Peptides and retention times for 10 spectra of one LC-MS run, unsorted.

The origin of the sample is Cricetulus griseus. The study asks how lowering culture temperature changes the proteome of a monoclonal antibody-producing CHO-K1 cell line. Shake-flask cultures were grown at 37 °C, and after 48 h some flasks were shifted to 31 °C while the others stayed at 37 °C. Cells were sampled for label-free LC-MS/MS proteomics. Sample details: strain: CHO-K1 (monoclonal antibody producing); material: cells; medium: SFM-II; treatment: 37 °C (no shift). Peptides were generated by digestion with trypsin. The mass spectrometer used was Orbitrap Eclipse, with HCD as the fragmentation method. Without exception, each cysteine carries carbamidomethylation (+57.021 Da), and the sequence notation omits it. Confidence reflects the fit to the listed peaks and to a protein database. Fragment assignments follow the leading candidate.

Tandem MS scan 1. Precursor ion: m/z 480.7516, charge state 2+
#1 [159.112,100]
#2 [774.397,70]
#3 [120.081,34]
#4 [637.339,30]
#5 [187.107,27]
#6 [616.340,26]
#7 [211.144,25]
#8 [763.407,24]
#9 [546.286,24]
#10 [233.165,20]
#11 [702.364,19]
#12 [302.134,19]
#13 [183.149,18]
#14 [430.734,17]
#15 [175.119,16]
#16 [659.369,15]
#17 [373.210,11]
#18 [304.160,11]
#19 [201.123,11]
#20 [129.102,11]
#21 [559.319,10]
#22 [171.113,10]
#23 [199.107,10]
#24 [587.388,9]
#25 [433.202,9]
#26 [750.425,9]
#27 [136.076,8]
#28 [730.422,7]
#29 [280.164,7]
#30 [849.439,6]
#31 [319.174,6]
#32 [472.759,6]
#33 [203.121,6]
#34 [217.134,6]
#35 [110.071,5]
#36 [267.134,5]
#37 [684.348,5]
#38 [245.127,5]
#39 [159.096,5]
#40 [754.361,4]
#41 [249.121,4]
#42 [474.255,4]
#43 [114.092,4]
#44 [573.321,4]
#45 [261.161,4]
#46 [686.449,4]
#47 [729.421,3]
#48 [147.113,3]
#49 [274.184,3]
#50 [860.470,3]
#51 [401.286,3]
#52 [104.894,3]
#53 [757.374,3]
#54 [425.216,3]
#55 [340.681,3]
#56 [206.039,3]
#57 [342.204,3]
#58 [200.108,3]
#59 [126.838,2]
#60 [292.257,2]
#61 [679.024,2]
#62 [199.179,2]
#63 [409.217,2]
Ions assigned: 175.119 is y1 +R; 304.160 is y2 +E; 433.202 is y3 +E; 546.286 is y4 +L; 659.369 is y5 +I; 774.397 is y6 +D; 187.107 is b2 +SV; 302.134 is b3 +D; 757.374 is y6-NH3; 159.112 is a2
Matches:
  SVDILEER	near certain
Recorded at 58.0 min

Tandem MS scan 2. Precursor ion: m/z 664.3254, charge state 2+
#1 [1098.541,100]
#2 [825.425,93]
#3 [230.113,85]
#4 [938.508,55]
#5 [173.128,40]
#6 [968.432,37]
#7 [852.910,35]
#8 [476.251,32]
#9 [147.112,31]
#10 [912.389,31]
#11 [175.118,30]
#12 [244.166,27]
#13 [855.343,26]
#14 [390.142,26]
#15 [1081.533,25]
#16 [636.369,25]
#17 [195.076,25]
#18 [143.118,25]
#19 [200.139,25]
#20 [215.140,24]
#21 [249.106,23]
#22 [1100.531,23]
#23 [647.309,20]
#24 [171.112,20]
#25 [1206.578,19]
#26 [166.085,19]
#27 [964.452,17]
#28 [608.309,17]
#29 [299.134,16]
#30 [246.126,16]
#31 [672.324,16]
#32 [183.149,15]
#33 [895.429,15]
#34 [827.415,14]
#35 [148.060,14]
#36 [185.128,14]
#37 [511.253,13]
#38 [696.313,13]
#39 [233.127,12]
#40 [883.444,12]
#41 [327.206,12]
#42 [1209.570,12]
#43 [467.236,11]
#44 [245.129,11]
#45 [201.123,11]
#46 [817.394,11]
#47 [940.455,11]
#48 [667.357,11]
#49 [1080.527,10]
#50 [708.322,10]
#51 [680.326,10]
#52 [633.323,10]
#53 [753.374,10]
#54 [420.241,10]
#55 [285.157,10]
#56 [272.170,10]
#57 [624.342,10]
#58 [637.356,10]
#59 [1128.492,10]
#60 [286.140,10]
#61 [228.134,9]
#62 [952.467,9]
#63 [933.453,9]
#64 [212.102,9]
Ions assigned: 166.085 is y1 +F; 511.253 is y4 +PFT; 667.357 is y5 +R; 825.425 is y7 +GT; 938.508 is y8 +L; 1098.541 is y9 +C; 230.113 is b2 +TQ; 390.142 is b3 +C; 817.394 is b7; 1080.527 is y9-H2O; 1209.570 is y10-NH3; 212.102 is b2-H2O
Matches:
  TQCLGTRPFTF	near certain
Recorded at 80.8 min

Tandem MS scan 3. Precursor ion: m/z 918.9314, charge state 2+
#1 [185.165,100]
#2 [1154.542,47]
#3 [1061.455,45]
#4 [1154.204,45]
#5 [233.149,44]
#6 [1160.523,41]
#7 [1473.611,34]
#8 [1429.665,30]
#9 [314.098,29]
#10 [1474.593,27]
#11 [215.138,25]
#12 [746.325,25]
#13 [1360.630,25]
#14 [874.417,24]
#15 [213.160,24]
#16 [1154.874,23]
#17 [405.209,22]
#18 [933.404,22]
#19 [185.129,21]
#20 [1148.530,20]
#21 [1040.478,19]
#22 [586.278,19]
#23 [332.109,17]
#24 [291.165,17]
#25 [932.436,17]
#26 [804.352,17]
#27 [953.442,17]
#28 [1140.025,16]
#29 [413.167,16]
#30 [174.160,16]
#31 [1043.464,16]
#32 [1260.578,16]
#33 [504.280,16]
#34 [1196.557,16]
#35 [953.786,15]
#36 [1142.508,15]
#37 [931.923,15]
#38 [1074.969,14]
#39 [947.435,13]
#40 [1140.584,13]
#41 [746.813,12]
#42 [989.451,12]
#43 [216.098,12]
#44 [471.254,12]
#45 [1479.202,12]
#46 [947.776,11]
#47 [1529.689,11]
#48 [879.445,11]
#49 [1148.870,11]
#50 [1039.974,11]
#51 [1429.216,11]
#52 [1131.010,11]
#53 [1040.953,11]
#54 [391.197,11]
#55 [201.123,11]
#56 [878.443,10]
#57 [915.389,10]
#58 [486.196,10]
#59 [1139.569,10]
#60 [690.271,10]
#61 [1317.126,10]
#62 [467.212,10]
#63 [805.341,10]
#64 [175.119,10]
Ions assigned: 233.149 is y2 +LT; 185.129 is b2 +LA; 471.254 is b5 +SQA; 586.278 is b6 +D; 804.352 is b8 +SM; 933.404 is b9 +E; 1061.455 is b10 +Q; 1160.523 is b11 +V; 215.138 is y2-H2O; 915.389 is b9-H2O; 1142.508 is b11-H2O; 1473.611 is b14-H2O; 1474.593 is b14-NH3; 314.098 is internal-DDT-H2O; 332.109 is internal-DDT
Matches:
  LASQADSMEQVDDTILT	near certain
Recorded at 100.7 min

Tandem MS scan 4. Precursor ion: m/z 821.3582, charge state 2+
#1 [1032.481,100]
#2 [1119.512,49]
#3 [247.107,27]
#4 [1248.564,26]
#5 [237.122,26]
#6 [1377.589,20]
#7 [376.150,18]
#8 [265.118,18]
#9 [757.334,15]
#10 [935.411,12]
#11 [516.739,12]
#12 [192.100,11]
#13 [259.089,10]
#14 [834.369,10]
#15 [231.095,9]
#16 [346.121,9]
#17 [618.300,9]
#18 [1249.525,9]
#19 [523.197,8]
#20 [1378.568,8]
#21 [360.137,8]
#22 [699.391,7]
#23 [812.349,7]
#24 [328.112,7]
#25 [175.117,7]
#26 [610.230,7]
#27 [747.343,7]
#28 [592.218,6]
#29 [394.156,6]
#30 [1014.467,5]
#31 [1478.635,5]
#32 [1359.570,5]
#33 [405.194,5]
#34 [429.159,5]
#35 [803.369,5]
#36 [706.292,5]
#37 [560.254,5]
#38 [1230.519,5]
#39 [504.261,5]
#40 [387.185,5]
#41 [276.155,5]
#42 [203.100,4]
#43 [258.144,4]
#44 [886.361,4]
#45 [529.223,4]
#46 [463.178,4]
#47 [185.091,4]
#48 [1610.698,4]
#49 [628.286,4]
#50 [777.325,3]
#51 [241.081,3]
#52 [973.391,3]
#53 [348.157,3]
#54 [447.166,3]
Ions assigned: 276.155 is y2 +EK; 405.194 is y3 +E; 504.261 is y4 +V; 618.300 is y5 +N; 747.343 is y6 +E; 834.369 is y7 +S; 935.411 is y8 +T; 1032.481 is y9 +P; 516.739 is y9++; 1119.512 is y10 +S; 560.254 is y10++; 1248.564 is y11 +E; 1377.589 is y12 +E; 1478.635 is y13 +T; 265.118 is b2 +YT; 394.156 is b3 +E; 523.197 is b4 +E; 610.230 is b5 +S; 258.144 is y2-H2O; 387.185 is y3-H2O; 1014.467 is y9-H2O; 1230.519 is y11-H2O; 1359.570 is y12-H2O; 247.107 is b2-H2O; 376.150 is b3-H2O; 592.218 is b5-H2O; 237.122 is a2; 812.349 is parent-H2O++; 185.091 is internal-SP; 203.100 is internal-TE-CO; 231.095 is internal-TE; 241.081 is internal-EE-H2O; 259.089 is internal-EE; 328.112 is internal-EES-H2O; 346.121 is internal-EES; 360.137 is internal-TEE; 447.166 is internal-TEES; 529.223 is internal-PTSEN; 628.286 is internal-PTSENV
Matches:
  YTEESPTSENVEEK	near certain
Recorded at 38.1 min

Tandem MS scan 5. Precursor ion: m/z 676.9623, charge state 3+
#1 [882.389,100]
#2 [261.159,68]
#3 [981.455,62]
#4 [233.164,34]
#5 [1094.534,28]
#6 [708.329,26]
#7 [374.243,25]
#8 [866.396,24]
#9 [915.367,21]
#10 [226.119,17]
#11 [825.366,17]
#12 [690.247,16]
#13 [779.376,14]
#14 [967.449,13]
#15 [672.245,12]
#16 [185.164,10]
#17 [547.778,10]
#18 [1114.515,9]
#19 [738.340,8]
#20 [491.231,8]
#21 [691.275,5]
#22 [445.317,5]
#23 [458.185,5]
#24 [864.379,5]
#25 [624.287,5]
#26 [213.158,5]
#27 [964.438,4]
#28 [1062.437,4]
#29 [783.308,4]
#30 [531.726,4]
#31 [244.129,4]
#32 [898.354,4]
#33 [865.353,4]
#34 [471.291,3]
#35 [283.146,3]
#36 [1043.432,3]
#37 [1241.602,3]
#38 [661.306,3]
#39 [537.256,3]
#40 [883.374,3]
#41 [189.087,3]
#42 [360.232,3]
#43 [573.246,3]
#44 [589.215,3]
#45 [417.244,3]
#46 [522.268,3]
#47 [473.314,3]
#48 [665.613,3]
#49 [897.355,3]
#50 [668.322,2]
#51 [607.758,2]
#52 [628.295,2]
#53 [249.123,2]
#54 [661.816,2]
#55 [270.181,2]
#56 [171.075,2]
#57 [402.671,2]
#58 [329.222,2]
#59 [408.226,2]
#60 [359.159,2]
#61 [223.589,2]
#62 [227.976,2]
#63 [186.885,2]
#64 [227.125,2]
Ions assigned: 261.159 is y2 +NK; 408.226 is y3 +F; 522.268 is y4 +N; 708.329 is y6 +GE; 779.376 is y7 +A; 866.396 is y8 +S; 967.449 is y9 +T; 1114.515 is y10 +F; 244.129 is b2 +DK; 359.159 is b3 +D; 589.215 is b5 +DD; 690.247 is b6 +T; 915.367 is b8 +PQ; 458.185 is b8++; 1062.437 is b9 +F; 531.726 is b9++; 661.306 is y12-H2O++; 661.816 is y12-NH3++; 226.119 is b2-H2O; 171.075 is b3-H2O++; 672.245 is b6-H2O; 897.355 is b8-H2O; 898.354 is b8-NH3; 573.246 is b10-H2O++; 189.087 is internal-TS; 249.123 is internal-FT
Matches:
  DKDDDTPQFTSAGENFNK	near certain
Probably mixed in: LFIVGSNSSSSTR/2 at m/z 677.85, with 374.243 is b3; 473.314 is b4; 738.340 is y7; 825.366 is y8; 882.389 is y9; 981.455 is y10
Recorded at 59.8 min

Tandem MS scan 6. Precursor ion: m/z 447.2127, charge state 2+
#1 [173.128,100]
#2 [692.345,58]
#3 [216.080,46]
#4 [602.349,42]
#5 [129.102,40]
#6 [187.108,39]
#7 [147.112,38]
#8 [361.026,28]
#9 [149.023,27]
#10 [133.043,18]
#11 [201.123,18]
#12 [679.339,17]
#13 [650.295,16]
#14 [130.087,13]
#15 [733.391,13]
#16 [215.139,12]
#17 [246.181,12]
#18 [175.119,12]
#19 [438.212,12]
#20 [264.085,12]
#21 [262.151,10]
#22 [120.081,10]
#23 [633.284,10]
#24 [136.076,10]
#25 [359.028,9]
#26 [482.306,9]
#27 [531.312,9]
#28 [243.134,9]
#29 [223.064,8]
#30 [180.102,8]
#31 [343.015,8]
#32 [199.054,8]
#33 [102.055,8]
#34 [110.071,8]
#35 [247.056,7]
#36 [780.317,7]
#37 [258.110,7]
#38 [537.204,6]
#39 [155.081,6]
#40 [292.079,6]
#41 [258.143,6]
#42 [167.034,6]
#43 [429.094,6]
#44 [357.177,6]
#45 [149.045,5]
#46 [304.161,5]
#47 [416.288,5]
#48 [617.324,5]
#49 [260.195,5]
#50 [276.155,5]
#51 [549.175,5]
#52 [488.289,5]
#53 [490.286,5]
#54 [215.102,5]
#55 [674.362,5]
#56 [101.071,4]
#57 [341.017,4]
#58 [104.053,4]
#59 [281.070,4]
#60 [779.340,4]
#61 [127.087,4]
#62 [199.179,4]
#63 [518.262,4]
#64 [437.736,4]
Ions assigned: 147.112 is y1 +K; 246.181 is y2 +V; 416.288 is y4 +AV; 531.312 is y5 +D; 602.349 is y6 +A; 733.391 is y7 +M; 292.079 is b2 +CM; 549.175 is b5 +ADA; 129.102 is y1-H2O; 130.087 is y1-NH3; 133.043 is a1; 264.085 is a2; 438.212 is parent-H2O++; 258.110 is internal-ADA; 357.177 is internal-ADAV; 104.053 is Imm-M
Matches:
  CMADAVVK	near certain
Recorded at 39.0 min

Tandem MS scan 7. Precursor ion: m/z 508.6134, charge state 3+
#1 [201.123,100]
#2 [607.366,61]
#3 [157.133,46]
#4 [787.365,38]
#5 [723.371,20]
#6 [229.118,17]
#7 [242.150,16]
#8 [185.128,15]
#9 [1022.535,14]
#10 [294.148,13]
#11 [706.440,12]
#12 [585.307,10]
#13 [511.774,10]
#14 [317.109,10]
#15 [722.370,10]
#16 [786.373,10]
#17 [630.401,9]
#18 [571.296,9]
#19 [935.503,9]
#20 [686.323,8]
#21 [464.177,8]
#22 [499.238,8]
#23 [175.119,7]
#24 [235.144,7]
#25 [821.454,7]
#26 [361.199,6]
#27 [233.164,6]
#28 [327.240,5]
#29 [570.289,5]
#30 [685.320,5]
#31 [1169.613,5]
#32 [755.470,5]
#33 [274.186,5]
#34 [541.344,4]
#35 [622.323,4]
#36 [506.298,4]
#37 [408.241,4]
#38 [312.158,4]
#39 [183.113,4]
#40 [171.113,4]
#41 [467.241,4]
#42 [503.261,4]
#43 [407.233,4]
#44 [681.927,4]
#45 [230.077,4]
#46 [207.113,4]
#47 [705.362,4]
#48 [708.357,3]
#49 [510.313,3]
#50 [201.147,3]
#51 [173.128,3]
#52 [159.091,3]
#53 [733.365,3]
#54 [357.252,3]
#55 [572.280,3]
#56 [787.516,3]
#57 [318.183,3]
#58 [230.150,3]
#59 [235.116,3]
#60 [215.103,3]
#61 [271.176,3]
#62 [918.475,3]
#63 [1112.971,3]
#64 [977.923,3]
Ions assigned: 175.119 is y1 +R; 274.186 is y2 +V; 510.313 is y4 +HV; 607.366 is y5 +P; 706.440 is y6 +V; 821.454 is y7 +D; 935.503 is y8 +N; 1022.535 is y9 +S; 511.774 is y9++; 1169.613 is y10 +F; 585.307 is y10++; 185.128 is b2 +AL; 242.150 is b3 +G; 918.475 is y8-NH3; 503.261 is y9-NH3++; 157.133 is a2; 312.158 is internal-DVP; 317.109 is internal-SND; 318.183 is internal-GLF; 464.177 is internal-FSND
Matches:
  ALGLFSNDVPHVVR	near certain
Recorded at 81.6 min

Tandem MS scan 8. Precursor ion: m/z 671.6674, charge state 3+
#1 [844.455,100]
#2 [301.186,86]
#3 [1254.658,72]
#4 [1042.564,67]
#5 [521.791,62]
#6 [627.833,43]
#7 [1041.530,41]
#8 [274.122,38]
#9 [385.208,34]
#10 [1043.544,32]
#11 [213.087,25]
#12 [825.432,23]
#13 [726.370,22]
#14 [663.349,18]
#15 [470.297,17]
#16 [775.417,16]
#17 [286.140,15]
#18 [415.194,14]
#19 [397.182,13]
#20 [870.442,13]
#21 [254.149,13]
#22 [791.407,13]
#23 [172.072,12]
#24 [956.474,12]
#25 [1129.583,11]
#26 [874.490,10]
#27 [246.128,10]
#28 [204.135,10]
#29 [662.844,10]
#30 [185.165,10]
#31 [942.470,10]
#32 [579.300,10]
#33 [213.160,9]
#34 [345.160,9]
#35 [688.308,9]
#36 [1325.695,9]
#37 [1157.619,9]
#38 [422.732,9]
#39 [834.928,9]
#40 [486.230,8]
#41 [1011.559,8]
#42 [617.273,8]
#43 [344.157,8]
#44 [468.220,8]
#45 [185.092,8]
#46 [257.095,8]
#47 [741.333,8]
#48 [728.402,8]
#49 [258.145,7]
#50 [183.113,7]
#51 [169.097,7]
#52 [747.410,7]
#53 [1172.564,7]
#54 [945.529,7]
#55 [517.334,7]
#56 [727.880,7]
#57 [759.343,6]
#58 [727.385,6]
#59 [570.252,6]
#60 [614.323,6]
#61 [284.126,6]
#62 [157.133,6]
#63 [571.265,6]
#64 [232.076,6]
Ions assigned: 517.334 is y4; 775.417 is y6 +EE; 874.490 is y7 +V; 945.529 is y8 +A; 1042.564 is y9 +P; 521.791 is y9++; 1157.619 is y10 +D; 579.300 is y10++; 1254.658 is y11 +P; 627.833 is y11++; 1325.695 is y12 +A; 663.349 is y12++; 727.385 is y14++ +GA; 791.407 is y16++ +GA; 834.928 is y17++ +S; 870.442 is y18++ +A; 274.122 is b2 +LC; 345.160 is b3 +A; 617.273 is b7; 688.308 is b8 +A; 759.343 is b9 +A; 258.145 is y2-H2O; 741.333 is b9-H2O; 246.128 is a2; 169.097 is internal-AP; 185.092 is internal-PD-CO; 213.087 is internal-PD; 232.076 is internal-CA; 284.126 is internal-APD
Matches:
  LCASGAGAAPDPAVEEIKEK	near certain
Recorded at 56.0 min

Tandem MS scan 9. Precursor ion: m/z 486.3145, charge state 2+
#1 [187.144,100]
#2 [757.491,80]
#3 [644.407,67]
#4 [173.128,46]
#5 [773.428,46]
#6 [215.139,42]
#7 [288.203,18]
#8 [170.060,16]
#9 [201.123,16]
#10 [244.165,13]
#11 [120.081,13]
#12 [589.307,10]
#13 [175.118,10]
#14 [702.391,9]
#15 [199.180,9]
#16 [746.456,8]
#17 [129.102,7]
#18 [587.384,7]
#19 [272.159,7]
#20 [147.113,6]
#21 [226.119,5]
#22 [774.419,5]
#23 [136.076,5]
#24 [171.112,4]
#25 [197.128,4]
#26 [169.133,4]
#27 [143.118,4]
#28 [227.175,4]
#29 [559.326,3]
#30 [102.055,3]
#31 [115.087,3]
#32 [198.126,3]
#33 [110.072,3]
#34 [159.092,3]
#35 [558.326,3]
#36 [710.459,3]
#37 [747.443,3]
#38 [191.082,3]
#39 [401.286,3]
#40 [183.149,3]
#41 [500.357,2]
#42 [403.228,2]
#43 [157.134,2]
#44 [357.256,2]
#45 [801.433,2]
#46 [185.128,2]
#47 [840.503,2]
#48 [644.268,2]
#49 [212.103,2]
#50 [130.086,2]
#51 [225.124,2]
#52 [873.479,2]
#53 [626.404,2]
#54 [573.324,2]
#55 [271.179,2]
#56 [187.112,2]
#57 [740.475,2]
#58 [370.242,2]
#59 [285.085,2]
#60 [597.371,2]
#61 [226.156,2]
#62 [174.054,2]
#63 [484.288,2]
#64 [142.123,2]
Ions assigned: 175.118 is y1 +R; 288.203 is y2 +L; 401.286 is y3 +L; 500.357 is y4 +V; 587.384 is y5 +S; 644.407 is y6 +G; 757.491 is y7 +I; 215.139 is b2 +TL; 271.179 is y2-NH3; 370.242 is y7-H2O++; 197.128 is b2-H2O; 187.144 is a2; 143.118 is internal-IG-CO; 171.112 is internal-IG; 199.180 is internal-LI-CO; 227.175 is internal-LI
Matches:
  TLIGSVLLR	near certain
Recorded at 88.0 min

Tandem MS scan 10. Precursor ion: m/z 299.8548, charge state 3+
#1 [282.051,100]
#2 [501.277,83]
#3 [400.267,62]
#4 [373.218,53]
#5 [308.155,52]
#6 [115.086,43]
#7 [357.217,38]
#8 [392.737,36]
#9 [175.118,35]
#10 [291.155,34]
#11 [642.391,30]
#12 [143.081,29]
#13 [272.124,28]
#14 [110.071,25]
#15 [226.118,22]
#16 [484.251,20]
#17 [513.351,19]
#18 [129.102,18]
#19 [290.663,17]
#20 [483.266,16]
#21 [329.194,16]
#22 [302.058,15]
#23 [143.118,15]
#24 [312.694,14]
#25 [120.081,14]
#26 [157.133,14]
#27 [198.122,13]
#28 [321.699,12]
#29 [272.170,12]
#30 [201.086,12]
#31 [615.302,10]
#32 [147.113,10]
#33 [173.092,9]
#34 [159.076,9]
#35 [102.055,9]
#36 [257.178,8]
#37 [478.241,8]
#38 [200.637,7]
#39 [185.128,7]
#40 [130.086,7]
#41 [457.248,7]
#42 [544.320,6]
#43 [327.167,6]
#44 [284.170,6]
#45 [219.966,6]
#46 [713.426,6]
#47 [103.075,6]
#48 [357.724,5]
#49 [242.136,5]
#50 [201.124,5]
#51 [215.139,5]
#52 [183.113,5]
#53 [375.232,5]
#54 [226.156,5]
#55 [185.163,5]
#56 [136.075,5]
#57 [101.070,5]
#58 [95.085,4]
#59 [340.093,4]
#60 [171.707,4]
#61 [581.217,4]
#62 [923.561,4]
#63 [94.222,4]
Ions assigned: 175.118 is y1 +R; 400.267 is y3 +PK; 200.637 is y3++; 513.351 is y4 +I; 257.178 is y4++; 642.391 is y5 +E; 321.699 is y5++; 713.426 is y6 +A; 357.217 is y6++; 392.737 is y7++ +A; 185.128 is b2 +IA; 312.694 is y5-H2O++; 157.133 is a2; 272.124 is internal-AAE; 102.055 is Imm-E
Matches:
  IAAEIPKR	near certain
Recorded at 31.7 min